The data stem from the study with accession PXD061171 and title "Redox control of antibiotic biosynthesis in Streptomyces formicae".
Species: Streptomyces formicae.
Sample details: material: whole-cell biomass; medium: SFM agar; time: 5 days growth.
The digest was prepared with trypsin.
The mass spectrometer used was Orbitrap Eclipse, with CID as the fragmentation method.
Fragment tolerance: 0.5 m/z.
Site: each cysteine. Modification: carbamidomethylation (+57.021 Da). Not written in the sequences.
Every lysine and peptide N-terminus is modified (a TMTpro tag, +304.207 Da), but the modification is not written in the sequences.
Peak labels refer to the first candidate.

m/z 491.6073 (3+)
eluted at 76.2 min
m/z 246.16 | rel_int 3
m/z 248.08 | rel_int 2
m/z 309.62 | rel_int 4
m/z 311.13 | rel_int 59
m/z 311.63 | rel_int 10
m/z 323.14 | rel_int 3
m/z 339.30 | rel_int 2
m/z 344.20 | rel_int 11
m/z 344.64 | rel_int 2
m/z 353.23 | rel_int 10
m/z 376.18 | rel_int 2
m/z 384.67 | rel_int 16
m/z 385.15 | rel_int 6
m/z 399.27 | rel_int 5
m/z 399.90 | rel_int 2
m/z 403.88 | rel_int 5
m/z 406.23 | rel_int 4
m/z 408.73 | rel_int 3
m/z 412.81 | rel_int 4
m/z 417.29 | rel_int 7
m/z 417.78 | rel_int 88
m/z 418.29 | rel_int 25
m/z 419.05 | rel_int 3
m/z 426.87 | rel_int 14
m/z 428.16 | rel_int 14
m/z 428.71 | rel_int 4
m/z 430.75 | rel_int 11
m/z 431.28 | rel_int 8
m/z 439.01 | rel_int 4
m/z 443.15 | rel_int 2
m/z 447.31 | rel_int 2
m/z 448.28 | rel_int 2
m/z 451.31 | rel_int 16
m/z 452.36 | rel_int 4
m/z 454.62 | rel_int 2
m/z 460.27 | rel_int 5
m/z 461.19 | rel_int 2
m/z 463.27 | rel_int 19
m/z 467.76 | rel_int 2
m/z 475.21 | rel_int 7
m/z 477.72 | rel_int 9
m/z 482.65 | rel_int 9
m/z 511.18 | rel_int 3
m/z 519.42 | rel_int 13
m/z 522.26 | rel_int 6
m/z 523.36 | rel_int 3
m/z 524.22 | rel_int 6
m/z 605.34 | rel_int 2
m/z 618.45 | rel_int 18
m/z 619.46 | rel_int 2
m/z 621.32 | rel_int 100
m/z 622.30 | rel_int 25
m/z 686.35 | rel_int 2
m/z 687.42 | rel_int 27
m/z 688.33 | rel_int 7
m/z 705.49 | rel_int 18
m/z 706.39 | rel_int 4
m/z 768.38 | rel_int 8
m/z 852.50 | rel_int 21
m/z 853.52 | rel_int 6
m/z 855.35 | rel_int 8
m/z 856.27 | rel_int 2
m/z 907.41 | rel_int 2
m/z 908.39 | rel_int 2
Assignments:
m/z 246.16: y2+
m/z 311.13: y5++
m/z 344.20: y3-NH3+
m/z 353.23: b4++
m/z 384.67: y6++
m/z 406.23: b1+
m/z 417.78: b5-H2O++
m/z 426.87: b5++
m/z 428.16: y7++
m/z 477.72: y8++
m/z 519.42: b2+
m/z 524.22: y4+
m/z 618.45: b3+
m/z 619.46: b3+ 13C
m/z 621.32: y5+
m/z 622.30: y5+ 13C
m/z 687.42: b4-H2O+
m/z 688.33: b4-H2O+ 13C
m/z 705.49: b4+
m/z 706.39: b4+ 13C
m/z 768.38: y6+
m/z 852.50: b5+
m/z 853.52: b5+ 13C
m/z 855.35: y7+
m/z 856.27: y7+ 13C
Likeliest peptide: TLVSFPYDAR [99%]
Modifications: only the fixed ones; Chemical formula: C62[13C]7H106N14[15N]2O19; Error: +0.3 ppm; Share of listed intensity explained: 70%; Protein match: SD-repeat containing protein B domain-containing protein (KY5_0206c, A0A291Q152); Taxon: Streptomyces formicae; Order not shown by the fragments: Y7-D8, A9-R10